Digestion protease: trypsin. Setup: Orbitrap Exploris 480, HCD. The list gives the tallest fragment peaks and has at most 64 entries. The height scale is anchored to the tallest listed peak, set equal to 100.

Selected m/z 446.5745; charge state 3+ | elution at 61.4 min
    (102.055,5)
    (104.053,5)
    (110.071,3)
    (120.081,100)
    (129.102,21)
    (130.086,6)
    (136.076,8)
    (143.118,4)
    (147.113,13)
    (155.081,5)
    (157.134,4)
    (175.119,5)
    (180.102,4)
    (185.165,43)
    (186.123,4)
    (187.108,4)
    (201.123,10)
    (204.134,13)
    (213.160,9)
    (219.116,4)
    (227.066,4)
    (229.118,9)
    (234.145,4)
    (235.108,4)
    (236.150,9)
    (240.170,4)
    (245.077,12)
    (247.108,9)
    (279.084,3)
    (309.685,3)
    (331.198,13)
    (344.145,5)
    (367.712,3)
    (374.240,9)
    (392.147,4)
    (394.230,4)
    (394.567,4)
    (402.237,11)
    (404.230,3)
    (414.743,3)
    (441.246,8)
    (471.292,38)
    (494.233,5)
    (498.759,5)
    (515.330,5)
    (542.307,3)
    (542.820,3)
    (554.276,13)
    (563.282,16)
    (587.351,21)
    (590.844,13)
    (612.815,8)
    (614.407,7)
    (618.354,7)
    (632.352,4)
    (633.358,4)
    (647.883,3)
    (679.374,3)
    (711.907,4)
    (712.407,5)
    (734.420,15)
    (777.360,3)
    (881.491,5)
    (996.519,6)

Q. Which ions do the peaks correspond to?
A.
  147.113 y1
  234.145 y2
  331.198 y3
  402.237 y4
  587.351 y6
  734.420 y7
  367.712 y7 2+
  881.491 y8
  441.246 y8 2+
  996.519 y9
  498.759 y9 2+
  563.282 y10 2+
  612.815 y11 2+
  213.160 b2
  129.102 y1-H2O
  130.086 y1-NH3
  554.276 y10-H2O 2+
  185.165 a2
  186.123 int(GK)
  201.123 int(VE-CO)
  227.066 int(ED-H2O)
  229.118 int(VE)
  245.077 int(ED)
  344.145 int(VED)
  392.147 int(EDF)
  404.230 int(FGKA)
  102.055 imm E
  120.081 imm F

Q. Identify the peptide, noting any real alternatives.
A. LVEDFFGKAPSK
Conf.: 0.99